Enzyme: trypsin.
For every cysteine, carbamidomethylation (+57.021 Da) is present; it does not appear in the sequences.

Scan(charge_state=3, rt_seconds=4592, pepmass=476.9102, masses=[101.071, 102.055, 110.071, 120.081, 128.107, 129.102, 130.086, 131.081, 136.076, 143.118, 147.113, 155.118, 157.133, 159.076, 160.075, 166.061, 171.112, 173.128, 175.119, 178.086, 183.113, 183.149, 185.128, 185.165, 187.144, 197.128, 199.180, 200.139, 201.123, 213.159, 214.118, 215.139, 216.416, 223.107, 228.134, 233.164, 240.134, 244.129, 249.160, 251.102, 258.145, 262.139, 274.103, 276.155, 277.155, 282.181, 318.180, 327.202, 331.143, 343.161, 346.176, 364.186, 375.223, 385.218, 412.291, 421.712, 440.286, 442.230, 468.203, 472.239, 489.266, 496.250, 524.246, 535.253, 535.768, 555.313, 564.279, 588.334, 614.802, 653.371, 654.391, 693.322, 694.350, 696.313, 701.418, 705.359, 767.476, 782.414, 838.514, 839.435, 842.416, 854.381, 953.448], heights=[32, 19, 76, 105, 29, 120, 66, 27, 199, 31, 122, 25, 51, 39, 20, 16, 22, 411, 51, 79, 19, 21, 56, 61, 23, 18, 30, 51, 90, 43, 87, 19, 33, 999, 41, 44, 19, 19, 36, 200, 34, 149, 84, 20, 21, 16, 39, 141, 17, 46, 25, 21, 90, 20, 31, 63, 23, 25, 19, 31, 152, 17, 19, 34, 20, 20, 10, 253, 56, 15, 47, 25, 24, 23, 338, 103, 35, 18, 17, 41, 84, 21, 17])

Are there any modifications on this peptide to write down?
Negative.

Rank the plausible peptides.
TVSADIHGICVEK (confident)

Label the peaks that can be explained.
102.055 [immonium E], 110.071 [immonium H], 129.102 [y1-H2O], 130.086 [y1-NH3], 147.113 [y1], 173.128 [a2], 183.113 [b2-H2O], 201.123 [b2], 258.145 [y2-H2O], 274.103 [internal-SAD], 276.155 [y2], 331.143 [internal-GIC], 375.223 [y3], 421.712 [y7++], 468.203 [internal-HGIC], 535.253 [y4], 535.768 [y9++], 614.802 [y11++], 705.359 [y6], 842.416 [y7]

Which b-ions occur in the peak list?
b2.

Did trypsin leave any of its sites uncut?
Count: 0.

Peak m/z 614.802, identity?
The peak at m/z 614.802 is the ion y11++, which here means the last 11 residues (SADIHGICVEK), charge 2+.

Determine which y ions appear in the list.
y1, y2, y3, y4, y6, y7, y9 and y11.